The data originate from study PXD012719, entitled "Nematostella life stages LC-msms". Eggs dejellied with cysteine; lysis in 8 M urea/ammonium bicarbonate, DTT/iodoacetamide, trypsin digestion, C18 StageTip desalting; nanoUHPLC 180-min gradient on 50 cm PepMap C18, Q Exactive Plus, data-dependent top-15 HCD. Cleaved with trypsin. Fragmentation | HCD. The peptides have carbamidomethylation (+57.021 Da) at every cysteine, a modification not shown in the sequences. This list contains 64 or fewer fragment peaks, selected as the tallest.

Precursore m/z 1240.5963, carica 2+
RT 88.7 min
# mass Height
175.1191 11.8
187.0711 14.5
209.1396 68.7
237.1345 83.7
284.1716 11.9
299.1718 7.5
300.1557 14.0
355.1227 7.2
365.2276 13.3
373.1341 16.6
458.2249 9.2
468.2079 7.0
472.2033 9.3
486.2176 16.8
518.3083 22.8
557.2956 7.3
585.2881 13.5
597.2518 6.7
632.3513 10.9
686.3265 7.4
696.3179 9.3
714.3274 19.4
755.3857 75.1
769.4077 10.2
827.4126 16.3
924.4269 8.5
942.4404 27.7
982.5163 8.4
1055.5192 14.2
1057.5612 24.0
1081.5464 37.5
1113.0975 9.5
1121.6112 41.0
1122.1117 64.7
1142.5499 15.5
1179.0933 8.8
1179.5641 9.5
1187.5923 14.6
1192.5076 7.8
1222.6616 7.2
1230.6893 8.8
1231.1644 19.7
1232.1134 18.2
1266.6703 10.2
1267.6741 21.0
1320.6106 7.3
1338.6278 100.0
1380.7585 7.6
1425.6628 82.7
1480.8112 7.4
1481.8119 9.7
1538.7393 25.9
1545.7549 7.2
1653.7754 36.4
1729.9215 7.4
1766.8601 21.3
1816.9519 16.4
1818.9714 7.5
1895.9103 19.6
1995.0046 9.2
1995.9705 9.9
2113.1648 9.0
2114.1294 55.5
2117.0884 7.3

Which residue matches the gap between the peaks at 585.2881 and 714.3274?
The difference is 129.0393, which corresponds to glutamate (E), residue mass 129.0426.

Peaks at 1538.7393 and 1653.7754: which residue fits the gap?
Difference 115.0361, in line with aspartate (D) (residue mass 115.0269).

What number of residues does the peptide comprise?
The peptide is 22 residues long.

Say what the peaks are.
284.1716 y(2) +HK | 755.3857 y(6) | 1081.5464 y(9) +PTQ | 1338.6278 y(11) +PC | 1425.6628 y(12) +S | 1538.7393 y(13) +I | 1653.7754 y(14) +D | 1766.8601 y(15) +L | 1895.9103 y(16) +E | 187.0711 b(2) +GE | 373.1341 b(4) +GE | 486.2176 b(5) +I | 585.2881 b(6) +V | 714.3274 b(7) +E | 827.4126 b(8) +L | 942.4404 b(9) +D | 1055.5192 b(10) +I | 1142.5499 b(11) +S | 1320.6106 y(11)-H2O | 355.1227 b(4)-H2O | 468.2079 b(5)-H2O | 696.3179 b(7)-H2O | 924.4269 b(9)-H2O | 458.2249 a(5) | 557.2956 a(6) | 300.1557 internal-GEI

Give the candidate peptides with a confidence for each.
GEGEIVELDISPCPTQPCTLHK, 99%

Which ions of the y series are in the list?
y2, y6, y9, y11, y12, y13, y14, y15 and y16.

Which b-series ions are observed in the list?
b2, b4, b5, b6, b7, b8, b9, b10 and b11.